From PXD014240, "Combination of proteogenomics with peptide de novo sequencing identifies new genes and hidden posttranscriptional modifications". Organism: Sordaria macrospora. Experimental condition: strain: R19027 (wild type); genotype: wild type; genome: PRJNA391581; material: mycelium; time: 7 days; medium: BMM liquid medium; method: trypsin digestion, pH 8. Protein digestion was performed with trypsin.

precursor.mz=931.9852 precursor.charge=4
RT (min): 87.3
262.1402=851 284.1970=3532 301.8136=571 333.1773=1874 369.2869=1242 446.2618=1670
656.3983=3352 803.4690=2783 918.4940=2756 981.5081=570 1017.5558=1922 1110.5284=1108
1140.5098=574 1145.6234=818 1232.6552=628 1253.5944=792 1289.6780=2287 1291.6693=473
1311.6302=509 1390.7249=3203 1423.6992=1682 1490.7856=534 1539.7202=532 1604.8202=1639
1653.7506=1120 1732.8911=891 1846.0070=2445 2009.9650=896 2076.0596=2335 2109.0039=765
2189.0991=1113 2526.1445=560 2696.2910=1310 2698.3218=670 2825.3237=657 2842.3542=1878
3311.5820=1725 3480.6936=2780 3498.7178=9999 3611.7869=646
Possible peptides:
- LIGLSANTLGSHEGWIN(deam)DIKDVTGSQVDFPIIADK (0.45)
- LIGLSANTLGSHEGWINDIKDVTGSQVDFPIIADK selected as M+1 (0.20)
- LIGLSAN(deam)TLGSHEGWINDIKDVTGSQVDFPIIADK (0.10)
- something else (0.25)
Measured neutral mass: 3723.912 Da
Ions assigned, taking the likeliest candidate:
262.1402	y2
333.1773	y3
446.2618	y4
656.3983	y6
803.4690	y7
918.4940	y8
1017.5558	y9
1145.6234	y10
1232.6552	y11
1289.6780	y12
1390.7249	y13
1604.8202	y15
1846.0070	y17
2076.0596	y19
2698.3218	y24
3498.7178	y33
3611.7869	y34
284.1970	b3
3311.5820	y31-NH3
3480.6936	y33-H2O